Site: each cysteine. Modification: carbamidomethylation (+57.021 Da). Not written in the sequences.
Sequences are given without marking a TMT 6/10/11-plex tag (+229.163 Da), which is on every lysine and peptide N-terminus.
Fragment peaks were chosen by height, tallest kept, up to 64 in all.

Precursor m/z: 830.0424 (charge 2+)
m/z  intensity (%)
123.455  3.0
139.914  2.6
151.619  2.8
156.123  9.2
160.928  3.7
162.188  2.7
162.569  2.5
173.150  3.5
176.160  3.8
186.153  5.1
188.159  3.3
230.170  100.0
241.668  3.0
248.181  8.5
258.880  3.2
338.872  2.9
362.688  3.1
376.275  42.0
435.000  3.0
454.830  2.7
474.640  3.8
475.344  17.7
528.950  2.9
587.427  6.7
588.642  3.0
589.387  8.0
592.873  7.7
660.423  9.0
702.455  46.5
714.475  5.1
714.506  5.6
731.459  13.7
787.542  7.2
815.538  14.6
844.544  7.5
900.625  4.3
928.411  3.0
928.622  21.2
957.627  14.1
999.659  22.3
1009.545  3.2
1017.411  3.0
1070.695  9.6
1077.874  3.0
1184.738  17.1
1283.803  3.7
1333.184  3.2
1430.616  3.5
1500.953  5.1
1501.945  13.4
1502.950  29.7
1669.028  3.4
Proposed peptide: KDLLAANVK
Certainty: 99%
Alternative assignments: none close
Modifications: only the fixed ones
Calculated monoisotopic mass: 1658.0699 Da
Cleavages seen: 8 of 8
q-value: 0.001
Order not fixed by the main ion series: none
Fragment annotation: 230.170: intact tag, 376.275: y1, 475.344: y2, 587.427: b1, 589.387: y3, 592.873: b7++, 660.423: y4, 702.455: b2, 731.459: y5, 787.542: a3, 815.538: b3, 844.544: y6, 900.625: a4, 928.622: b4, 957.627: y7, 999.659: b5, 1070.695: b6, 1184.738: b7, 1283.803: b8

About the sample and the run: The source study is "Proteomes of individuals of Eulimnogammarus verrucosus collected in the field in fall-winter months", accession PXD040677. The sample: organism: Eulimnogammarus verrucosus; material: whole body; setting: lake littoral, field collected. Protein cleavage by trypsin. MS/MS acquired on Q Exactive HF. Note that fragments of known charge are reported as if singly charged.